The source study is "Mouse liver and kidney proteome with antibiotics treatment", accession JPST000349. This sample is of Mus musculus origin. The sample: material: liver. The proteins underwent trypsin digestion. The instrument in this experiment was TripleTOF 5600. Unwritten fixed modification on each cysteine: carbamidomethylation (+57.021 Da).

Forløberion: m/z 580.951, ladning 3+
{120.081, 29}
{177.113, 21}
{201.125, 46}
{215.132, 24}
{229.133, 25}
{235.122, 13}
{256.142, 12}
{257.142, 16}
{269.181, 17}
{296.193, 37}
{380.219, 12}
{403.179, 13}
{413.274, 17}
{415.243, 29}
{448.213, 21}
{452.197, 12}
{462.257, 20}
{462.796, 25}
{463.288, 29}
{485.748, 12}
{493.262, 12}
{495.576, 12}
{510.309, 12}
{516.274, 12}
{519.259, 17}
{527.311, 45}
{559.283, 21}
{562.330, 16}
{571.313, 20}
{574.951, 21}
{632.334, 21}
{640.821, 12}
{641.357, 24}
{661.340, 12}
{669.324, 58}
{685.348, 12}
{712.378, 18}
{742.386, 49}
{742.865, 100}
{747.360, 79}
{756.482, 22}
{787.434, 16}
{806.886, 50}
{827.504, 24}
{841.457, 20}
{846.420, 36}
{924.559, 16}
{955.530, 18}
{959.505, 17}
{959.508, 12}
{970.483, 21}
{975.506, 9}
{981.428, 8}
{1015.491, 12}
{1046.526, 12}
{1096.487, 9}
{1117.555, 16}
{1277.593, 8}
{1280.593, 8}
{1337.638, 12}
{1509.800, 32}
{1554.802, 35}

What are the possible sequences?
1) GAGAFGYFEVTHDITR [0.99]

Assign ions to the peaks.
y6 742.386
y8 970.483
y8^2 485.748
y9 1117.555
y9^2 559.283
y11 1337.638
y11^2 669.324
y12^2 742.865
y14^2 806.886
immonium F 120.081